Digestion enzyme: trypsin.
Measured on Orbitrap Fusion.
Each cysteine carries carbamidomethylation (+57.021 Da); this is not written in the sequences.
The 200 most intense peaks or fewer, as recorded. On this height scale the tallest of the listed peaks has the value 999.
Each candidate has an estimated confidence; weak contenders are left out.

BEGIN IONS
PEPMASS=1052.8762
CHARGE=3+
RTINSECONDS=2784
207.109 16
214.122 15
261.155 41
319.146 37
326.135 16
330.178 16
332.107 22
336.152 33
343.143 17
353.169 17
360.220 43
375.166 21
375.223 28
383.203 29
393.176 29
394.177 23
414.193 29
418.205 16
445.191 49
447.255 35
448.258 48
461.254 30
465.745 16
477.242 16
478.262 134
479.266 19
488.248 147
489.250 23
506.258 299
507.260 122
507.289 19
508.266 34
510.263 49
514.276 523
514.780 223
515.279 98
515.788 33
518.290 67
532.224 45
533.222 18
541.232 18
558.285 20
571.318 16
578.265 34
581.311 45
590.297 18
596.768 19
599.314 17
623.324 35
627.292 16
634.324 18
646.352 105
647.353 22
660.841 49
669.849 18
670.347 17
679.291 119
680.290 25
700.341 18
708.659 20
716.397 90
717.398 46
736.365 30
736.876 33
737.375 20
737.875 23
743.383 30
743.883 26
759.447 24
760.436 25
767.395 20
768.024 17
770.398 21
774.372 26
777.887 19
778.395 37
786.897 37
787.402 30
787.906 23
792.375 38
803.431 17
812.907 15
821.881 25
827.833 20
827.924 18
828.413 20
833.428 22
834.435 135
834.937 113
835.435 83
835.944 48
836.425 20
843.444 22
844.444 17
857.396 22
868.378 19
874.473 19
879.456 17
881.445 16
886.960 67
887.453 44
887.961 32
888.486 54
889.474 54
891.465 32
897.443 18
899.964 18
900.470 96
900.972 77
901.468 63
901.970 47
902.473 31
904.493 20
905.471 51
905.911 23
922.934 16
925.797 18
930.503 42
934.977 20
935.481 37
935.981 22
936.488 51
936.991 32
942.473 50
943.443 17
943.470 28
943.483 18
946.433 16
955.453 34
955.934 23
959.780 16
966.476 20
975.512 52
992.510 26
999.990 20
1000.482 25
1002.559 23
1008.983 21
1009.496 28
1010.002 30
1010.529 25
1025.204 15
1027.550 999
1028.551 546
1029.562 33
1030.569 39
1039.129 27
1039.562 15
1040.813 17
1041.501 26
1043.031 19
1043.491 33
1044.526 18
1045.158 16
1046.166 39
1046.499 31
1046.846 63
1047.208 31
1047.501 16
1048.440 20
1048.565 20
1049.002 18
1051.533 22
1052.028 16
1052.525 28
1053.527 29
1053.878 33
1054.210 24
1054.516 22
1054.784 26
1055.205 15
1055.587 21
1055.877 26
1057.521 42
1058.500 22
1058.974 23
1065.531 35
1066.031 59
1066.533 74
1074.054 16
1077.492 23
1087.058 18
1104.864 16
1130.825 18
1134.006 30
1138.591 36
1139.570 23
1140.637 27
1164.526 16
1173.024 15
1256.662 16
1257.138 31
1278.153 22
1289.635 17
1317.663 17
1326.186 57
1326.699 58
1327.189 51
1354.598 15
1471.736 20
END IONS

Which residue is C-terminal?
Residue: lysine (K).

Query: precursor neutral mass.
The value is 3155.607 Da, the product of (m/z − 1.00728) and 3.

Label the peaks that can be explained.
m/z 261.155: y2
m/z 360.220: y3
m/z 447.255: y4
m/z 518.290: y5
m/z 646.352: y6
m/z 759.447: y7
m/z 930.503: y9
m/z 465.745: y9 2+
m/z 1027.550: y10
m/z 514.276: y10 2+
m/z 1140.637: y11
m/z 1471.736: y14
m/z 736.365: y14 2+
m/z 836.425: y16 2+
m/z 1326.186: y25 2+
m/z 336.152: b3
m/z 393.176: b4
m/z 506.258: b5
m/z 716.397: b7
m/z 803.431: b8
m/z 904.493: b9
m/z 975.512: b10
m/z 1138.591: b11
m/z 1010.529: y10-NH3
m/z 827.924: y16-NH3 2+
m/z 1317.663: y25-NH3 2+
m/z 375.166: b4-H2O
m/z 488.248: b5-H2O
m/z 207.109: a2
m/z 478.262: a5
m/z 1047.208: precursor-NH3 3+
m/z 332.107: int SED
m/z 445.191: int ISED
m/z 510.263: int PGNIQ
m/z 479.266: a5 isotope
m/z 489.250: b5-H2O isotope
m/z 507.260: b5 isotope
m/z 508.266: b5 2nd isotope
m/z 514.780: y10 2+ isotope
m/z 515.279: y10 2+ 2nd isotope
m/z 647.353: y6 isotope
m/z 717.398: b7 isotope
m/z 1028.551: y10 isotope
m/z 1029.562: y10 2nd isotope
m/z 1030.569: y10 3rd isotope
m/z 1326.699: y25 2+ isotope

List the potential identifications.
{"SFTGLPLSTAYSIFSISEDIPGNIQASVNK": "99%"}

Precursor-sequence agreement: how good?
The calculated m/z is 1052.8748, so the error is +1.3 ppm.

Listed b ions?
b3, b4, b5, b7, b8, b9, b10 and b11.